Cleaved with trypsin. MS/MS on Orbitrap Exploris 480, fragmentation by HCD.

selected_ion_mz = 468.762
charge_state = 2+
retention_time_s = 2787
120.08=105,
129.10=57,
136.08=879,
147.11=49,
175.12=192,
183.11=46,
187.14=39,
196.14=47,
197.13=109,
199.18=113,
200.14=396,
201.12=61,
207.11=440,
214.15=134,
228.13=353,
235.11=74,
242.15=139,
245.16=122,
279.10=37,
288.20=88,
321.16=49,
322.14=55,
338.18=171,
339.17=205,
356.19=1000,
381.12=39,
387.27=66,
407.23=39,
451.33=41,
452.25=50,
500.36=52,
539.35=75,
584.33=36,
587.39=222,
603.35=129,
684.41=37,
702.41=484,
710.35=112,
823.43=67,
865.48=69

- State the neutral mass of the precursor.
  935.509 Da, i.e. (m/z − 1.00728) × 2.

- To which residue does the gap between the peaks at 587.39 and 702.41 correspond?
  Delta = 115.02; match: aspartate (D) (residue mass 115.03).

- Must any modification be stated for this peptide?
  Nope.

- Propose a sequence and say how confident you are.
  AYDSLVIR 99%

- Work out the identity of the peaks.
  136.08: immonium Y, 175.12: y1, 183.11: internal SL-H2O, 201.12: internal SL, 207.11: a2, 235.11: b2, 279.10: internal YD, 288.20: y2, 322.14: a3, 387.27: y3, 500.36: y4, 587.39: y5, 684.41: y6-H2O, 702.41: y6, 865.48: y7

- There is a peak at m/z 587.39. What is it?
  The peak at m/z 587.39 is assigned to y5, which represents the last 5 residues (SLVIR), charge 1+.